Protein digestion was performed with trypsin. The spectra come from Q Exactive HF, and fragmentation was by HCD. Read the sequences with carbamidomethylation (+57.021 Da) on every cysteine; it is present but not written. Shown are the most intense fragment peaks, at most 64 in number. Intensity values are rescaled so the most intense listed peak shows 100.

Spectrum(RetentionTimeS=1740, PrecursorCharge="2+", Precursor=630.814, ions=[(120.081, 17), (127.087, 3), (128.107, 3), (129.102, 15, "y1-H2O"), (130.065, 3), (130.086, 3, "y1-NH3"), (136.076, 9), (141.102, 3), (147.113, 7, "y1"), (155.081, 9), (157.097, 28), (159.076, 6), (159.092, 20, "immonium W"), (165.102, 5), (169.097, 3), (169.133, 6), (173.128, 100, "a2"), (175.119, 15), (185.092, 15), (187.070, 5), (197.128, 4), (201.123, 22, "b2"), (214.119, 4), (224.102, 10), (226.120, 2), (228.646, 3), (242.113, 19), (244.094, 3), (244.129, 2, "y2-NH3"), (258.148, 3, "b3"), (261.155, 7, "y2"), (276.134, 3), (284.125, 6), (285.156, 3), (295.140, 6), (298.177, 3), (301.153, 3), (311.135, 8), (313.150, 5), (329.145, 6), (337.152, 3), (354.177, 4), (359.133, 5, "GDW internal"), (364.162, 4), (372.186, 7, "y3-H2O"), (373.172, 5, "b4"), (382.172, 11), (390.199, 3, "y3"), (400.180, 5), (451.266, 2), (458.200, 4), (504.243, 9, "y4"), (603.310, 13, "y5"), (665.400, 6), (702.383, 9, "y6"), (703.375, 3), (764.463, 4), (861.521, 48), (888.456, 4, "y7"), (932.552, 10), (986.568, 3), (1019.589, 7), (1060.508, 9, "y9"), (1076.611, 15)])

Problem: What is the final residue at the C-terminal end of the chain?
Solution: K, lysine.

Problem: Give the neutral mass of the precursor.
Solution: From (m/z − 1.00728) × 2 we get 1259.613 Da.

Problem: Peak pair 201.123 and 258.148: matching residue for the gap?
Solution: They sit 57.025 apart, and that matches glycine (G) (residue mass 57.021).

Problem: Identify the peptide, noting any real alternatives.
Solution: SLGDWVVNENK
Certainty: 0.99

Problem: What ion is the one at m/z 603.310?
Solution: m/z 603.310 corresponds to y5, i.e. the last 5 residues (VNENK), charge 1+.

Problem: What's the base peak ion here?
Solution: The signal at m/z 173.128 corresponds to a2, namely the first 2 residues (SL), charge 1+, minus CO.

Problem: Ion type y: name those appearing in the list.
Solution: y1, y2, y3, y4, y5, y6, y7 and y9.